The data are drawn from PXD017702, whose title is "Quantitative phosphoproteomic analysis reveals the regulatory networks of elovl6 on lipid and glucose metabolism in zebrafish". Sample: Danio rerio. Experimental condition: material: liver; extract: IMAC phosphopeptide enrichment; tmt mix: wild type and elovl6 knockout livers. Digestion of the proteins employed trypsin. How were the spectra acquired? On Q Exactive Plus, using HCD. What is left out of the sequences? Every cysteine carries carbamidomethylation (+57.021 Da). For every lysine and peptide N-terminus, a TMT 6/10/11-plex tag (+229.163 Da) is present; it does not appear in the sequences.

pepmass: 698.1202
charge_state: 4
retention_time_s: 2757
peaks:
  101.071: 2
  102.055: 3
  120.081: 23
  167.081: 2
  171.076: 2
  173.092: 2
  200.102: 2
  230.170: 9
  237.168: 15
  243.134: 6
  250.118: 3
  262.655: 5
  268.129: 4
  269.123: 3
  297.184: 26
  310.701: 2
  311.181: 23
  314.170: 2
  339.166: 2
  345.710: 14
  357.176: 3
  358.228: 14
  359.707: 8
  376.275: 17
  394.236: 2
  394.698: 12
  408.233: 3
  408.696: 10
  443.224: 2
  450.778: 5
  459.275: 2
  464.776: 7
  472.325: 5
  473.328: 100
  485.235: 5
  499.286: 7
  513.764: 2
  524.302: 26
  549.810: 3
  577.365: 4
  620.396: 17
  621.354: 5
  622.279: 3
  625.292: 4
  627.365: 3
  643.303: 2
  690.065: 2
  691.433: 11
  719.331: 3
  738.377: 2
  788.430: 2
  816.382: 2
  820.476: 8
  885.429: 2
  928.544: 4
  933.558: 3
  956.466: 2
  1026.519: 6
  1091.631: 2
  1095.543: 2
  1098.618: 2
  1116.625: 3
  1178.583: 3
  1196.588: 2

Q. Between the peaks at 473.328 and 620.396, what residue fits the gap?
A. It works out to 147.068, which fits phenylalanine (F) (residue mass 147.068).

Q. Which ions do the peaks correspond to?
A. [(376.275, "y1+"), (473.328, "y2+"), (237.168, "y2++"), (620.396, "y3+"), (310.701, "y3++"), (691.433, "y4+"), (820.476, "y5+"), (933.558, "y6+"), (1091.631, "y8+"), (788.430, "y13++"), (358.228, "b1+"), (622.279, "b3+"), (719.331, "b4+"), (816.382, "b5+"), (1026.519, "b7+"), (524.302, "b3-H3PO4+"), (621.354, "b4-H3PO4+"), (928.544, "b7-H3PO4+"), (1095.543, "b8-H2O+"), (1116.625, "b9-H3PO4+"), (1196.588, "b9-H2O+"), (173.092, "TA internal"), (200.102, "AQ internal"), (243.134, "LE internal"), (314.170, "LEA internal"), (357.176, "PSTA internal"), (485.235, "PSTAQ internal"), (101.071, "imm(Q)"), (102.055, "imm(E)"), (120.081, "imm(F)"), (230.170, "tag ion")]

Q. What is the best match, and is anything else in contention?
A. QPS(ph)PPPLSTPSTAQGTLEAFPK
Probability: 99%